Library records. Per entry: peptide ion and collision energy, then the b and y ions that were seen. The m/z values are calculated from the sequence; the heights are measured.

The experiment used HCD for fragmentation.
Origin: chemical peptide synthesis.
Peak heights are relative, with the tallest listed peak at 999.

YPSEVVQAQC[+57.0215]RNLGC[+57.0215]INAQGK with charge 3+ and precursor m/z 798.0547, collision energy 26
147.113	40	y1
204.134	160	y2
261.123	270	b2
332.193	90	y3
348.155	80	b3
403.230	90	y4
477.198	130	b4
517.273	110	y5
576.266	140	b5
615.822	30	y11++
630.357	40	y6
659.814	20	b11++
675.335	70	b6
695.838	80	y12++
716.836	30	b12++
759.867	150	y13++
773.378	60	b13++
790.388	50	y7
795.385	370	y14++
801.888	30	b14++
803.393	40	b7
847.409	140	y8
859.415	549	y15++
874.430	10	b8
881.904	40	b15++
908.949	849	y16++
938.446	30	b16++
958.483	490	y17++
960.493	30	y9
995.467	40	b17++
1002.489	10	b9
1023.004	280	y18++
1030.986	40	b18++
1066.520	999	y19++
1074.536	30	y10
1095.015	20	b19++
1115.047	250	y20++
1589.764	10	y14

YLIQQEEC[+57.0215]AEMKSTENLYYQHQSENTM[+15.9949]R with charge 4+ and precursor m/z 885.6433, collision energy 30
175.119	50	y1
212.105	20	y3++
277.155	999	b2
390.239	120	b3
423.202	10	y3
509.722	150	y8++
518.297	20	b4
537.245	60	y4
646.356	30	b5
655.283	100	y10++
666.288	20	y5
736.815	60	y11++
753.320	210	y6
759.341	60	y18+++
793.357	30	y12++
826.034	20	y20+++
850.378	80	y13++
879.377	120	y21+++
881.378	200	y7
914.900	20	y14++
922.392	70	y22+++
965.423	130	y15++
1008.092	200	y24+++
1008.939	110	y16++
1018.437	240	y8
1050.778	150	y25+++
1064.472	20	b8
1072.987	70	y17++
1073.473	110	b26+++
1088.473	120	y26+++
1138.507	80	y18++
1146.496	90	y9
1203.028	30	y19++
1309.559	90	y10
1472.622	30	y11

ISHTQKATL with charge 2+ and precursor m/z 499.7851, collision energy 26
132.102	61	y1
201.123	61	b2
233.150	285	y2
304.187	41	y3
338.182	143	b3
383.714	102	b7++
399.727	999	y7++
432.282	61	y4
434.238	693	b8++
439.230	82	b4
443.243	734	y8++
560.340	82	y5
567.289	41	b5
661.388	224	y6
695.383	82	b6
766.421	184	b7
798.447	122	y7
867.468	82	b8
885.479	102	y8

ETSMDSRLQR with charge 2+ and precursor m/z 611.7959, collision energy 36
175.119	420	y1
231.098	70	b2
303.178	60	y2
318.130	20	b3
330.201	999	y5++
387.714	20	y6++
416.262	130	y3
453.235	20	y7++
496.751	110	y8++
547.275	310	y9++
659.395	50	y5
774.422	30	y6
807.330	60	b7
992.494	10	y8
1048.473	110	b9

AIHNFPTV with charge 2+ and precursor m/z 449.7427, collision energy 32
110.071	240	Imm-H
118.086	460	y1
185.128	40	b2
219.134	160	y2
292.153	30	b5++
316.187	90	y3
322.187	350	b3
340.679	90	b6++
391.203	50	b7++
436.230	519	b4
583.299	999	b5
680.352	40	b6
781.399	40	b7

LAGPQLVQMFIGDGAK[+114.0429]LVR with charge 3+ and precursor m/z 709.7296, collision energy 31
175.119	100	y1
185.128	100	b2
242.150	40	b3
274.187	70	y2
315.208	20	y4++
339.203	30	b4
350.727	20	y5++
379.238	80	y6++
387.271	90	y3
436.751	50	y7++
465.262	140	y8++
467.261	60	b5
521.804	140	y9++
580.345	90	b6
595.338	60	y10++
629.409	60	y4
660.858	50	y11++
679.414	90	b7
700.446	60	y5
724.888	90	y12++
757.468	230	y6
774.422	130	y13++
807.472	190	b8
830.964	60	y14++
872.495	170	y7
894.993	30	y15++
929.516	999	y8
938.513	250	b9
943.519	60	y16++
972.030	90	y17++
1007.549	30	y18++
1042.600	300	y9
1085.581	130	b10
1189.669	110	y10
1198.665	20	b11
1320.709	50	y11
1448.768	40	y12
1547.836	10	y13

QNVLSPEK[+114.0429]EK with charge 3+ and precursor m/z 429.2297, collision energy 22
147.113	40	y1
243.109	60	b2
259.650	10	y3++
276.155	60	y2
324.172	50	y4++
342.177	140	b3
372.698	999	y5++
416.214	320	y6++
455.261	180	b4
472.756	70	y7++
518.293	280	y3
542.293	160	b5
570.288	20	b9++
639.346	10	b6
647.336	140	y4
744.389	340	y5
831.421	80	y6
944.505	10	y7

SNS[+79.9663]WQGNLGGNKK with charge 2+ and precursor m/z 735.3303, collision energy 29
147.113	130	y1
202.082	190	b2
275.208	80	y2
369.081	130	b3
389.251	40	y3
446.272	110	y4
458.254	30	y9++
503.294	350	y5
551.294	310	y10++
555.160	20	b4
616.378	200	y6
634.793	140	y11++
683.219	50	b5
730.421	150	y7
787.442	999	y8
854.283	20	b7
915.501	480	y9
967.367	50	b8
1101.580	430	y10
1268.578	20	y11

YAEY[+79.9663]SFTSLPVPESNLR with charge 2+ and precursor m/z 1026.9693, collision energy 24
175.119	20	y1
235.108	10	b2
364.150	20	b3
402.246	10	y3
489.278	30	y4
607.180	70	b4
694.212	30	b5
715.373	689	y6
814.442	30	y7
841.280	40	b6
909.919	20	y15++
911.495	999	y8
942.328	60	b7
1024.579	140	y9
1029.360	40	b8
1111.611	160	y10
1142.444	120	b9
1212.658	120	y11
1338.565	90	b11
1359.727	50	y12
1446.759	50	y13